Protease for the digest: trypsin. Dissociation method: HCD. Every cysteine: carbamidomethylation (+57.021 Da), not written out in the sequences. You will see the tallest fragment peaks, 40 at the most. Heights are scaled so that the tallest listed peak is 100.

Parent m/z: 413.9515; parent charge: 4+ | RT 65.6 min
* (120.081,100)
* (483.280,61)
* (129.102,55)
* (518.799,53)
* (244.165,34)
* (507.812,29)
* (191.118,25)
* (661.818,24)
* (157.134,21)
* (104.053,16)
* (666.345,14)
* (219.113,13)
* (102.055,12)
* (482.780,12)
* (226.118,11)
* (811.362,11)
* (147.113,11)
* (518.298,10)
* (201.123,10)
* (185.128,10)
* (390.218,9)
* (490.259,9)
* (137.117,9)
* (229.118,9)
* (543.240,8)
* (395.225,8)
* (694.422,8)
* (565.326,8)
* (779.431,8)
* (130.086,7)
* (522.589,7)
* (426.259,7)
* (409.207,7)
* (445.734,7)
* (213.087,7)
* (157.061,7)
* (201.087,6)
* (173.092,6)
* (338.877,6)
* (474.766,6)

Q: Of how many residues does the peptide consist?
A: 14 residues.

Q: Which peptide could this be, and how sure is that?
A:
  SDKPDMAEIEKFDK 0.99

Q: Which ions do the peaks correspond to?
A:
m/z 102.055: immonium E
m/z 104.053: immonium M
m/z 120.081: immonium F
m/z 129.102: y1-H2O
m/z 130.086: y1-NH3
m/z 147.113: y1
m/z 390.218: y6++
m/z 409.207: y3
m/z 445.734: y7-H2O++
m/z 490.259: y8++
m/z 518.298: internal IEKF
m/z 522.589: y13+++
m/z 543.240: b5
m/z 661.818: y11++
m/z 666.345: y5
m/z 779.431: y6

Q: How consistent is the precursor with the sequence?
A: Theoretical m/z 413.9514; mass error +0.3 ppm.